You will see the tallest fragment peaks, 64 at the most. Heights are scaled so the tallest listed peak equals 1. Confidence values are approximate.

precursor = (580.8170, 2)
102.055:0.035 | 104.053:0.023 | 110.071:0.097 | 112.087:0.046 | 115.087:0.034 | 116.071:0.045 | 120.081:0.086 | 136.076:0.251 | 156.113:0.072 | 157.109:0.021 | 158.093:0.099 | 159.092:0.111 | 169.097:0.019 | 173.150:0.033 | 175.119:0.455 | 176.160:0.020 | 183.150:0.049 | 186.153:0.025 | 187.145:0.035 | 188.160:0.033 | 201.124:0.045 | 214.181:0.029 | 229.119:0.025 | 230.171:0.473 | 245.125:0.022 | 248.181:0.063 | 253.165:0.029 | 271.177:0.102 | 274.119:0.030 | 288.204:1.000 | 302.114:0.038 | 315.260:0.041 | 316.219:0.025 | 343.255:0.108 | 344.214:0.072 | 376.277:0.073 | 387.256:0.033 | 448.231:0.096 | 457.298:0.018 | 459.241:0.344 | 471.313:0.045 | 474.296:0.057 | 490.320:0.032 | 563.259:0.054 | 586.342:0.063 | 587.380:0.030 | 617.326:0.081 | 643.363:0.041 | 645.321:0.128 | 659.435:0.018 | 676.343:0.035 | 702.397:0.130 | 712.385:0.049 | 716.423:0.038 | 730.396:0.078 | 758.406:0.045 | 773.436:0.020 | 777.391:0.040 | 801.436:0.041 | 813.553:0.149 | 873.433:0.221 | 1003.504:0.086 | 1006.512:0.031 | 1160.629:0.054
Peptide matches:
1) [TMT6plex]-NDWLDLR	0.95
Modifications: a TMT 6/10/11-plex tag on the N-terminus | Chemical formula: C49[13C]4H82N13[15N]O15 | Theoretical neutral mass: 1159.6189 Da | Intensity explained: 61% | Protein match: WD repeat-containing protein 74 (WDR74, Q6RFH5) | Position in protein: 175-181 | Species: Homo sapiens | Measured neutral mass: 1159.619 Da | Order not shown by the fragments: none
What each peak is: immonium R-NH3 112.087; y1-H2O 157.109; y1-NH3 158.093; immonium W 159.092; y1 175.119; int(LD-CO) 201.124; int(LD) 229.119; cleaved tag 230.171; y2-NH3 271.177; int(DW-CO) 274.119; y2 288.204; int(DW) 302.114; a1 316.219; b1 344.214; b2 459.241; a3 617.326; b3 645.321; y5 702.397; b4 758.406; b5 873.433; precursor 1160.629

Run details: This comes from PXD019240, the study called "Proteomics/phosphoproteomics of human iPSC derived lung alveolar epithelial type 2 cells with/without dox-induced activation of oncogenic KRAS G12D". The sample derives from Homo sapiens. The protein sample was treated with trypsin for digestion. The peptides were measured on Q Exactive HF-X. Charge deconvolution was applied to those fragments whose charge was readable.